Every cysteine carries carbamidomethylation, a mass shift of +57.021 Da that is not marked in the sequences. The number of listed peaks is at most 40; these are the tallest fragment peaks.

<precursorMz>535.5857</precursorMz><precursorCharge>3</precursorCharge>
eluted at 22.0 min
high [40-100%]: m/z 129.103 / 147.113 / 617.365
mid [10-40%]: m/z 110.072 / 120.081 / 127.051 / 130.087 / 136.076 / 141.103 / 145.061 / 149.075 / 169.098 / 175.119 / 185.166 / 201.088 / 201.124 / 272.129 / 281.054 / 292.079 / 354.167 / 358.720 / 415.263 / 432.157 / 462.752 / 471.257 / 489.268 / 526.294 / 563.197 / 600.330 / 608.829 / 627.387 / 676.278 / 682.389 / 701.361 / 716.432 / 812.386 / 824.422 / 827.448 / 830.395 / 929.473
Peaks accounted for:
y1 +K	147.113
y7	701.361
y8 +E	830.395
y9 +V	929.473
b2 +MC	292.079
b5 +AEA	563.197
b6 +I	676.278
y1-H2O	129.103
y1-NH3	130.087
y8-H2O	812.386
internal-CAEA	432.157
Interpretation: MCAEAIVEGSQN(-17.03)GKK (long shot); or MCAEAIVEGSQ(-17.03)NGKK (long shot)
The fragments leave the site open.
Neutral mass: 1603.735 Da

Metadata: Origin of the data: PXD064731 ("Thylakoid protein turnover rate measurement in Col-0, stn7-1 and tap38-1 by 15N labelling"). Sample origin: Arabidopsis thaliana. Experimental condition: strain: Col-0; genotype: wild type; treatment: 15N metabolic labelling. Proteins were subjected to digestion with trypsin. Instrument used: Orbitrap Exploris 240. Fragmentation used: HCD.